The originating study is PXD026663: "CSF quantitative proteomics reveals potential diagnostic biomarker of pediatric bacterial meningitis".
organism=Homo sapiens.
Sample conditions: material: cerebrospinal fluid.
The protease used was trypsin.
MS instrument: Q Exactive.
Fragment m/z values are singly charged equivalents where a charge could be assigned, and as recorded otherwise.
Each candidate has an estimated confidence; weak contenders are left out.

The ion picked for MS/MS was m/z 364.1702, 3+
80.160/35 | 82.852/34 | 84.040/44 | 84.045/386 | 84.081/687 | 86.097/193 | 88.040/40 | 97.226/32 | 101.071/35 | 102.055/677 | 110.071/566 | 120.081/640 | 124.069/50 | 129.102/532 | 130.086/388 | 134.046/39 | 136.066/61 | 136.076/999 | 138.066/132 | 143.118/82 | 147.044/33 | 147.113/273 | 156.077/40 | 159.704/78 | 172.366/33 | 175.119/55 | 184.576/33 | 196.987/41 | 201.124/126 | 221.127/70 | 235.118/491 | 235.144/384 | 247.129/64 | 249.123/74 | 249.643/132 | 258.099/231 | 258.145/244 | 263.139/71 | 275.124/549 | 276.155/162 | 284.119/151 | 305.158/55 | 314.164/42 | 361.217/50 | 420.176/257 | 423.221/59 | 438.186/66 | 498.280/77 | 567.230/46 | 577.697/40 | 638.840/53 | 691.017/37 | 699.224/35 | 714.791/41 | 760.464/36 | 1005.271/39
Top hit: HHYETFEK, 0.99
PTMs: none; Formula: C50H67N13O15; Calculated mass: 1089.4880 Da; Bonds covered: 6 of 7; Observed mass: 1089.489 Da
Peak identities:
80.160/35 = ? | 82.852/34 = ? | 84.040/44 = ? | 84.045/386 = E-H2O immonium | 84.081/687 = K-NH3 immonium | 86.097/193 = ? | 88.040/40 = ? | 97.226/32 = ? | 101.071/35 = ? | 102.055/677 = E immonium | 110.071/566 = H immonium | 120.081/640 = F immonium | 124.069/50 = ? | 129.102/532 = y1-H2O | 130.086/388 = y1-NH3 | 134.046/39 = ? | 136.066/61 = ? | 136.076/999 = Y immonium | 138.066/132 = b2++ | 143.118/82 = ? | 147.044/33 = ? | 147.113/273 = y1 | 156.077/40 = ? | 159.704/78 = ? | 172.366/33 = ? | 175.119/55 = ? | 184.576/33 = ? | 196.987/41 = ? | 201.124/126 = ? | 221.127/70 = TF-CO internal | 235.118/491 = ? | 235.144/384 = ? | 247.129/64 = a2 | 249.123/74 = TF internal | 249.643/132 = ? | 258.099/231 = ? | 258.145/244 = y2-H2O | 263.139/71 = ? | 275.124/549 = b2 | 276.155/162 = y2 | 284.119/151 = b4++ | 305.158/55 = ? | 314.164/42 = ? | 361.217/50 = ? | 420.176/257 = b3-H2O | 423.221/59 = y3 | 438.186/66 = b3 | 498.280/77 = ? | 567.230/46 = b4 | 577.697/40 = ? | 638.840/53 = ? | 691.017/37 = ? | 699.224/35 = ? | 714.791/41 = ? | 760.464/36 = ? | 1005.271/39 = ?